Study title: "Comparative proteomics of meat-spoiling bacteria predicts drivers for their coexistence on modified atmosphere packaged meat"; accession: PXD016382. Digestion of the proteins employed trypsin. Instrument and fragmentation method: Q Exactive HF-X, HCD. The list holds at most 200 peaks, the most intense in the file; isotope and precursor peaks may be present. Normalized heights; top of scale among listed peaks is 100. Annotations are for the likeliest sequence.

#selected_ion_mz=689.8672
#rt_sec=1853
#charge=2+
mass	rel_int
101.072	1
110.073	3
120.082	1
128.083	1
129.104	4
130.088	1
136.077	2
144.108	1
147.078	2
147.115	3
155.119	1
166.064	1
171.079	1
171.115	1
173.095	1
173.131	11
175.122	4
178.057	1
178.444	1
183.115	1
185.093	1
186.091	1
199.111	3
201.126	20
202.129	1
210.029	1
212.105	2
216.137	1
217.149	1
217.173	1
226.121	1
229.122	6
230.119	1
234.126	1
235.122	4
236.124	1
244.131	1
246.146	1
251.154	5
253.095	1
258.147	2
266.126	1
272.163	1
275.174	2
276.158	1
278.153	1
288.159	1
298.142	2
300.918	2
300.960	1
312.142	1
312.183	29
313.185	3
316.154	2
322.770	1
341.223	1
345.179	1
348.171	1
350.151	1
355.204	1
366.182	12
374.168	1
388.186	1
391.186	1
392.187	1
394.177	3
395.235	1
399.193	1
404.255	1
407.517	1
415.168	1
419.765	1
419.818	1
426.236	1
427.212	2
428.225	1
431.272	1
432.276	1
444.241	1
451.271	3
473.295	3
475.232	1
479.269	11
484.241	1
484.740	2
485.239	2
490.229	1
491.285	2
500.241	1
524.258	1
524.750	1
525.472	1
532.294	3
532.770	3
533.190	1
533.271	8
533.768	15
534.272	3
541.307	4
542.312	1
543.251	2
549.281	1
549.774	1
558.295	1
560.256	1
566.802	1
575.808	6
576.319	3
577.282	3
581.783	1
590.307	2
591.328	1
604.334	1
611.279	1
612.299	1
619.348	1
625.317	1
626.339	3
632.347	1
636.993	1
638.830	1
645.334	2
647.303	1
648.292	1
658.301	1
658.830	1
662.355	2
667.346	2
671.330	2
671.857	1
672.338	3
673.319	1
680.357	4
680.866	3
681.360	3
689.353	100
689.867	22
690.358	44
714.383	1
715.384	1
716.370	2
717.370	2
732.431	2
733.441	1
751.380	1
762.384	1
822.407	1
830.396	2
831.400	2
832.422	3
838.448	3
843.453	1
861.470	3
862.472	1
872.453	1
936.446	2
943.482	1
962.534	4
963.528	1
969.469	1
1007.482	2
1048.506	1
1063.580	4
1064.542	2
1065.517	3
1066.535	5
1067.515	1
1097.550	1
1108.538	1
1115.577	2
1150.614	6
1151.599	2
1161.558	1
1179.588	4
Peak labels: 147.12: y1, 276.16: y2, 404.26: y3, 491.29: y4, 619.35: y5, 732.43: y6, 861.47: y7, 962.53: y8, 1063.58: y9, 532.29: y9 2+, 1150.61: y10, 575.81: y10 2+, 632.35: y11 2+, 229.12: b2, 316.15: b3, 647.30: b6, 129.10: y1-H2O, 130.09: y1-NH3, 258.15: y2-H2O, 843.45: y7-H2O, 566.80: y10-H2O 2+, 298.14: b3-H2O, 399.19: b4-H2O, 500.24: b5-H2O, 201.13: a2, 288.16: a3, 689.87: p 2+, 345.18: internal-SKE, 101.07: Q immonium, 202.13: a2 iso1, 733.44: y6 iso1, 862.47: y7 iso1
First choice: DLSTTEIQSKEK
Estimated confidence: firm
PTMs: none
Precursor mass error: +15.3 ppm
Cleavages seen: 11 of 11
Protein match: Large ribosomal subunit protein uL29 (rpmC, A0A1D2L5H8)
Residues: 8-19
Protein's organism: Brochothrix thermosphacta
Observed mass: 1377.720 Da
Residues whose order the peaks leave open: none
Probable second peptide in the scan: TVATANAM(+15.99)LTENK [z=2] - 272.16: b3, 558.30: b6, 604.33: y5, 822.41: y7, 1108.54: y10, 1179.59: y11